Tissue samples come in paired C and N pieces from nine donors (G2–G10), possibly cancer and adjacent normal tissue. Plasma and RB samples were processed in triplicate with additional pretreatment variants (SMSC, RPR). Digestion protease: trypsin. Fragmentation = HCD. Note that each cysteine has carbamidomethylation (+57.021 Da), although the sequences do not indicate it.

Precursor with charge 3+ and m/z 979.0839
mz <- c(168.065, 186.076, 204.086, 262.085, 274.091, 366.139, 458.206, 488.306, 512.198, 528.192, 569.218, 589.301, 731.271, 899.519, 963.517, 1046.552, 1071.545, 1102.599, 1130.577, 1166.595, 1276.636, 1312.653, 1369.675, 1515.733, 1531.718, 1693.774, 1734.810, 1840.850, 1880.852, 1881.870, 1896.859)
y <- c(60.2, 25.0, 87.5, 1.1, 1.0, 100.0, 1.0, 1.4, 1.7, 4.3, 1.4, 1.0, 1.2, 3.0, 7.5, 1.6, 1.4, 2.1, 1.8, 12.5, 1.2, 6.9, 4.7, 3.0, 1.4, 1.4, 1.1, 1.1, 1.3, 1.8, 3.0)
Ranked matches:
1. N(HexNAc5Hex5Fuc1)M(ox)TLLVEK, 90%
Mods: an N-glycan of composition HexNAc5Hex5Fuc1 on N1 and oxidation on M2; Formula: C117H199N15O68S; Theoretical neutral mass: 2934.2296 Da; Precursor mass error: +0.1 ppm; Bonds covered: 3 of 7
Peak identities:
mz,ion
488.306,y4
262.085,b2
589.301,b5
458.206,b4-H2O
168.065,ox HexNAc-2H2O
186.076,ox HexNAc-H2O
204.086,ox HexNAc
366.139,ox HexHexNAc
512.198,ox HexHexNAcFuc
528.192,ox Hex2HexNAc
963.517,Y0
1166.595,Y1
1312.653,Y1+Fuc
1369.675,Y2
1515.733,Y2+Fuc
1531.718,Y3
1693.774,Y4